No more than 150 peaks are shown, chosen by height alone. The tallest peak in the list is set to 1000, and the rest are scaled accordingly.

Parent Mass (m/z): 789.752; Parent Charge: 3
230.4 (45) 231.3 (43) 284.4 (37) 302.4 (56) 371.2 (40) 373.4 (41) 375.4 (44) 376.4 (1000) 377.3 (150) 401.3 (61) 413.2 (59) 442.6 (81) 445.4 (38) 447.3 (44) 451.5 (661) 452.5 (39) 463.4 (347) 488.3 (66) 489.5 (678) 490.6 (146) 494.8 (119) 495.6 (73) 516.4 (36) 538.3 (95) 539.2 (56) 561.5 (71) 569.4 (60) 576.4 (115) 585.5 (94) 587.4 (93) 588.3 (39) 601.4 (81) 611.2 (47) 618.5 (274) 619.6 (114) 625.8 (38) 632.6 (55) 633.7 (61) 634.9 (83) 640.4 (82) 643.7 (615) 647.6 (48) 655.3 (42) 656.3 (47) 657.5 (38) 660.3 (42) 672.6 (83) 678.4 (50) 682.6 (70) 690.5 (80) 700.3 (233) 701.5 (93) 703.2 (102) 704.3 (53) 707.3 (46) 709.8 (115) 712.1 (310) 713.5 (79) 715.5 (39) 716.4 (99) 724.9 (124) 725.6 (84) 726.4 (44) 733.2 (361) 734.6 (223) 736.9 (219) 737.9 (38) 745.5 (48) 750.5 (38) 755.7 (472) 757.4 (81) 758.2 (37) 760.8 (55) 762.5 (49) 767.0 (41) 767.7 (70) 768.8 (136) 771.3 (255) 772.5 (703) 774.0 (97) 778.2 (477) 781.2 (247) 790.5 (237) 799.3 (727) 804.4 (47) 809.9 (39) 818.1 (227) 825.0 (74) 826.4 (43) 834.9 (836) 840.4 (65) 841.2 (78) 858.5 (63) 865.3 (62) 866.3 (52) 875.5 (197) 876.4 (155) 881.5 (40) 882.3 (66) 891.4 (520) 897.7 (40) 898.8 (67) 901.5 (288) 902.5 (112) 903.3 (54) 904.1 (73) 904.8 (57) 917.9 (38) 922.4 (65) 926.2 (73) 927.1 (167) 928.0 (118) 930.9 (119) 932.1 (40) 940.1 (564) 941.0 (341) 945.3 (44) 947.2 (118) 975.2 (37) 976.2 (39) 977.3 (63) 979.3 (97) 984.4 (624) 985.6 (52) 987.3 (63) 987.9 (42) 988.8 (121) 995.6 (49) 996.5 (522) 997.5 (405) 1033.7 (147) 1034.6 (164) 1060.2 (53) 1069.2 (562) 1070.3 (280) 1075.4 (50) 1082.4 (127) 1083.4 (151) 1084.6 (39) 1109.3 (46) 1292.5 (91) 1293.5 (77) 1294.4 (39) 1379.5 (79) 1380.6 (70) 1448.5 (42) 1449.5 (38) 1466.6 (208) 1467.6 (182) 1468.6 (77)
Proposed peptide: VMAVDALASSHPLSSPADEIK(tmt), 0.99
Share of listed intensity explained: 55%
Protein: Aminopeptidase N (Anpep, P97449)
Protein positions: 442-462
Residues the ladder does not order: V1-M2, P12-L13
Interpreted peaks: {"376.4": "y1", "377.3": "y1 M+1", "401.3": "b4", "451.5": "y6++", "489.5": "y2", "490.6": "y2 M+1", "494.8": "y7++", "516.4": "b5", "538.3": "y8++", "587.4": "b6", "588.3": "b6 M+1", "601.4": "y3-NH3", "618.5": "y3", "619.6": "y3 M+1", "643.7": "y10++", "690.5": "b14++", "700.3": "b7", "701.5": "b7 M+1", "712.1": "y11++", "716.4": "y4-NH3", "724.9": "b15-H2O++", "733.2": "y4", "755.7": "y12++", "771.3": "b8", "799.3": "y13++", "804.4": "y5", "818.1": "b17++", "834.9": "y14++", "858.5": "b9", "875.5": "b18++", "891.4": "y15++", "901.5": "y6", "902.5": "y6 M+1", "930.9": "b19-H2O++", "940.1": "b19++", "984.4": "y17++", "988.8": "y7", "996.5": "b20++", "1033.7": "y18++", "1069.2": "y19++", "1082.4": "b11", "1292.5": "b13", "1293.5": "b13 M+1"}

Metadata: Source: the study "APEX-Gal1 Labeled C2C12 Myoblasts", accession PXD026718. Source species: Mus musculus. Sample conditions: strain: C2C12; material: myoblast cells; treatment: APEX-galectin-1 proximity labeling; extract: streptavidin enrichment of biotinylated proteins. Proteins were cut into peptides with trypsin. For these measurements the instrument was Orbitrap Fusion and fragmentation was done by CID. Fragment m/z values are accurate only to about 0.5.